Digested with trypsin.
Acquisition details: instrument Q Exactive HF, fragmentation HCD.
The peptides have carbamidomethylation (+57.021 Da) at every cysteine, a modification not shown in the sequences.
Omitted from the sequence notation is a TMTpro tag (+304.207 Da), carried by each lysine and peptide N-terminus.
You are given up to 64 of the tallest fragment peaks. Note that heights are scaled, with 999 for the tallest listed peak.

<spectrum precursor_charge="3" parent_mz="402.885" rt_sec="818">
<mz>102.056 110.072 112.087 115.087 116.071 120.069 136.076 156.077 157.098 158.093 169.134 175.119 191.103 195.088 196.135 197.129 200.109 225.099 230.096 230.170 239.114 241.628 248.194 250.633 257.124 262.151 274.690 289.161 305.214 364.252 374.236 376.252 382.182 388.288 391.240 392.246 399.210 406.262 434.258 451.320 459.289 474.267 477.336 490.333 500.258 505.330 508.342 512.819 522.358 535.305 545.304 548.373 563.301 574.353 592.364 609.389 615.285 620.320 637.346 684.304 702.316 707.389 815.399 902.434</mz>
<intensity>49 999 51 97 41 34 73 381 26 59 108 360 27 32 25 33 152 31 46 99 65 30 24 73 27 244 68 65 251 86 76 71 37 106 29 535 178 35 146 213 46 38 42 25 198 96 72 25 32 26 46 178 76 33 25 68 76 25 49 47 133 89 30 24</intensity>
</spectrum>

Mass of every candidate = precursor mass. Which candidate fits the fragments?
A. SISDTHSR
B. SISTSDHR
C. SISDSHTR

A; SISDTHSR. Matched b and y ions: 13 for A, 7 for B and 10 for C.

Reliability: firm
Annotated peaks:
H immonium	110.072
R-NH3 immonium	112.087
y(1)-NH3	158.093
y(1)	175.119
y(3)-H2O^2+	191.103
y(3)^2+	200.109
int HS	225.099
int TH	239.114
y(4)-H2O^2+	241.628
y(4)^2+	250.633
y(2)	262.151
whole tag	305.214
a(1)	364.252
y(3)-NH3	382.182
b(1)	392.246
y(3)	399.210
a(2)	477.336
y(4)	500.258
b(2)	505.330
b(3)-H2O	574.353
b(3)	592.364
y(5)	615.285
y(6)-H2O	684.304
y(6)	702.316
b(4)	707.389
y(7)	815.399